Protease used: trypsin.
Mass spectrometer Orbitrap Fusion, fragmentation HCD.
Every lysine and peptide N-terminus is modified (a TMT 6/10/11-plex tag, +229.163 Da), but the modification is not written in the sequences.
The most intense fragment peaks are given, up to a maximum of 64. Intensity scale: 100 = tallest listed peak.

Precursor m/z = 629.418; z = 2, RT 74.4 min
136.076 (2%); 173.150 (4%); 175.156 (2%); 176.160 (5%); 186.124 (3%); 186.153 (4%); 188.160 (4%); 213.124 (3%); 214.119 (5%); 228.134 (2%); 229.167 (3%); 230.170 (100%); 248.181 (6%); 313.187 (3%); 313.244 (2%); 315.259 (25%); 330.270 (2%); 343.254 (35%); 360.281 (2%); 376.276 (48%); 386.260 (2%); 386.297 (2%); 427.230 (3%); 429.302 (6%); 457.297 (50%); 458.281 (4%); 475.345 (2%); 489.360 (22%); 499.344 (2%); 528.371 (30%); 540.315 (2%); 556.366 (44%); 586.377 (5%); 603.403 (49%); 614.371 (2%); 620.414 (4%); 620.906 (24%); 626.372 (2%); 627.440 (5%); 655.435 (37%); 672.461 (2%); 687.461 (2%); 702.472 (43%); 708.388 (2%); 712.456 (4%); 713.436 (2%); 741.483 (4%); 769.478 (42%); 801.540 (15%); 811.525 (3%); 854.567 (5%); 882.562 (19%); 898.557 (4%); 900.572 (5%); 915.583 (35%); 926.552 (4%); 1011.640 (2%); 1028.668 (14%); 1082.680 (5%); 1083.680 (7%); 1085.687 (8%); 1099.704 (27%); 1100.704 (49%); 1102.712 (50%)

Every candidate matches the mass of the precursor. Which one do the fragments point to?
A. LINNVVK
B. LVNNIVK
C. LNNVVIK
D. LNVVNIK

Answer: D

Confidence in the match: 0.99
Identified fragments: cleaved tag at 230.170, b_2 at 457.297, y_3 at 603.403, y_1 at 376.276, b_3 at 556.366, y_4 at 702.472, b_5 at 769.478, b_4 at 655.435, y_6 at 915.583, b_1 at 343.254, a_3 at 528.371, a_1 at 315.259, precursor-NH3++ at 620.906, y_2 at 489.360, b_6 at 882.562, y_5 at 801.540, a_2 at 429.302, int. NV at 214.119, y_3-NH3 at 586.377, a_4 at 627.440, a_6 at 854.567, y_6-NH3 at 898.557, precursor-H2O++ at 620.414, a_5 at 741.483, int. NVV at 313.187, int. NV-CO at 186.124, int. NVVN at 427.230, int. NI at 228.134